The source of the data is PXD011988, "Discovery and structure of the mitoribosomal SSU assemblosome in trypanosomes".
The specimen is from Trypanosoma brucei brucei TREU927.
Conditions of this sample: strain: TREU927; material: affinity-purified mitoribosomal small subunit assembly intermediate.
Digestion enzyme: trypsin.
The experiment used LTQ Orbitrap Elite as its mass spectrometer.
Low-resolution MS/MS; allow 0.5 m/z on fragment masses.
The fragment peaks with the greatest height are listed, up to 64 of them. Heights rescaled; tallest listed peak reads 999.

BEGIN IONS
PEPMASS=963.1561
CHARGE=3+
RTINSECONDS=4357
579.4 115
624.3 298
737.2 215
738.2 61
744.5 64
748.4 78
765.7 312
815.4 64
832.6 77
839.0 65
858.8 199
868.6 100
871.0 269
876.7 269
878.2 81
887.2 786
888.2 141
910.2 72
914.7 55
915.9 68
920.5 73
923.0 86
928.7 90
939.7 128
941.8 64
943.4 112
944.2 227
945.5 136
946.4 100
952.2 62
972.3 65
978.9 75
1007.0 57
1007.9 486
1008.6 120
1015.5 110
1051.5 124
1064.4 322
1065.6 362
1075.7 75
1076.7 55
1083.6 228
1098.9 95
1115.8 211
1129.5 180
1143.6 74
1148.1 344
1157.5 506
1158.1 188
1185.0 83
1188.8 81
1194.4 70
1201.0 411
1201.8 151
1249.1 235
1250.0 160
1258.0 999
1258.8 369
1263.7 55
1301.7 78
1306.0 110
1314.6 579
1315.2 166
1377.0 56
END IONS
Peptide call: FLINSGELAGLGWGPLWHASSDFERK 0.99
PTMs: none; Mass error: +0.4 ppm; Explained intensity: 48%; Cleavages seen: 13 of 25; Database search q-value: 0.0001; Neutral mass: 2886.446 Da
Labelled peaks: y4 (579.4), b7-NH3 (744.5), y13^2+ (765.7), y23^3+ (839.0), y14^2+ (858.8), y7 (868.6), y24^3+ (876.7), y15-H2O^2+ (878.2), y15^2+ (887.2), y16^2+ (943.4), y17^2+ (972.3), y18^2+ (1007.9), y19^2+ (1064.4), b11 (1115.8), y21^2+ (1157.5), y22^2+ (1201.0), y23^2+ (1258.0), y24^2+ (1314.6)